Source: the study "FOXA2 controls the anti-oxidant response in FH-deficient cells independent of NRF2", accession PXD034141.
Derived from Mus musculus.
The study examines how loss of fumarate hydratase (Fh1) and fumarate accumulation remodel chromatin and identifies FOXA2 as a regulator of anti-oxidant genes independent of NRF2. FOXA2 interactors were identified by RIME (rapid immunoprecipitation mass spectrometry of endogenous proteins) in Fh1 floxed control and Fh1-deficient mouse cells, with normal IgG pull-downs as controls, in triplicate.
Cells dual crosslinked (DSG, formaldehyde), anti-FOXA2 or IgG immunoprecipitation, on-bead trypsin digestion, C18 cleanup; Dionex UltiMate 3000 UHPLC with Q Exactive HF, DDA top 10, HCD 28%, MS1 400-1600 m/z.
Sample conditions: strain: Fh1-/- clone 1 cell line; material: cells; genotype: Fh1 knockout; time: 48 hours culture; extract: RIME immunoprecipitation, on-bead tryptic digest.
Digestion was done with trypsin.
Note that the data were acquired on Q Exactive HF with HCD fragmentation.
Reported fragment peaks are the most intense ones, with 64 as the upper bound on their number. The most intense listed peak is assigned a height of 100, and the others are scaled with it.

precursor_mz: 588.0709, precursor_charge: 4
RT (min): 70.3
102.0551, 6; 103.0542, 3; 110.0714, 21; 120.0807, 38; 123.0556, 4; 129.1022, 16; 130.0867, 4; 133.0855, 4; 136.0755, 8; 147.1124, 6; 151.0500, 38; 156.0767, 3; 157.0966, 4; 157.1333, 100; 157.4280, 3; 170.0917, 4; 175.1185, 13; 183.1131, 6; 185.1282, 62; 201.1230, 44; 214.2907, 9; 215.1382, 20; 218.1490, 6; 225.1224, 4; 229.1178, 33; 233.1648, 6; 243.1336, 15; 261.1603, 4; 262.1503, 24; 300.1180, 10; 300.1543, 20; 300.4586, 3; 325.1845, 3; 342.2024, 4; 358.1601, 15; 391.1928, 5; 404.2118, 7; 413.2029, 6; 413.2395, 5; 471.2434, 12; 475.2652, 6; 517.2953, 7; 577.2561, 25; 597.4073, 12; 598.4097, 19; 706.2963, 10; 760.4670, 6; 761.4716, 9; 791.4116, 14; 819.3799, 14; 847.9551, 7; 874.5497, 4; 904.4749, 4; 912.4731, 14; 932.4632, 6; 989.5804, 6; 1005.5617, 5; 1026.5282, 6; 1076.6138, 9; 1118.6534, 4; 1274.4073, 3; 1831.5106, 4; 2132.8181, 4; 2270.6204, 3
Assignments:
102.06 → imm(E)
136.08 → imm(Y)
157.13 → a2
175.12 → y1
185.13 → b2
262.15 → y2
300.15 → internal-ALD
342.20 → internal-LDI
358.16 → internal-DIE
391.19 → y3
413.24 → b4
471.24 → internal-LDIE
577.26 → y5
706.30 → y6
791.41 → y13²⁺
819.38 → y7
847.96 → y14²⁺
912.47 → y15²⁺
932.46 → y8
1026.53 → y17²⁺
Candidates, best first: {"LALDIEITTYRKLLEGEESR": 0.99}
Precursor error: -1.8 ppm; Intensity explained: 46%; Bonds covered: 13 of 19; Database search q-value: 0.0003; Measured neutral mass: 2348.254 Da